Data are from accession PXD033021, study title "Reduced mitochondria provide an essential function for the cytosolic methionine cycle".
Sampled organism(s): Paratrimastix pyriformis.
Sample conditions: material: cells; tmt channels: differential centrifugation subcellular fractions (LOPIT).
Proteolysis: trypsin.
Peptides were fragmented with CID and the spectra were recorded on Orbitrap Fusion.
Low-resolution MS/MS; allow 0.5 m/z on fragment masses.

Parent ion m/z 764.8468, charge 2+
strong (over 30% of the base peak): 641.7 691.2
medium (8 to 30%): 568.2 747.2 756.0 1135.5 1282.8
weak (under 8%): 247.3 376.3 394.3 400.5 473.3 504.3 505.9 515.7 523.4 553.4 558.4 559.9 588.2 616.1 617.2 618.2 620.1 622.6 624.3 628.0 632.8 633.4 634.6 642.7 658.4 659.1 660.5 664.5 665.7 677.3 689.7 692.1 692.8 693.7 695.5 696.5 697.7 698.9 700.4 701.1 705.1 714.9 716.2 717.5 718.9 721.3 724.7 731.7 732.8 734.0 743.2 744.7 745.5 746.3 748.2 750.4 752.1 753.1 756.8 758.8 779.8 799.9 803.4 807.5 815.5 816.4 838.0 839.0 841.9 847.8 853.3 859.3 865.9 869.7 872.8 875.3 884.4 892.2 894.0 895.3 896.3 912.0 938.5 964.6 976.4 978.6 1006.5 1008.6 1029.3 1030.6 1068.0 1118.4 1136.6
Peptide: [TMT6plex]-VAGMEC[Carbamidomethyl]EEFVE (fairly confident, 85%)
Formula: C62[13C]4H102N13[15N]O23S2; Theoretical neutral mass: 1527.6788 Da; Explained intensity: 13%
Peaks accounted for: 247.3 y2 | 376.3 y3-H2O | 394.3 y3 | 400.5 b2 | 523.4 y4 | 717.5 b5 | 756.0 p-H2O 2+ | 1006.5 b7 | 1135.5 b8 | 1136.6 b8 isotope | 1282.8 b9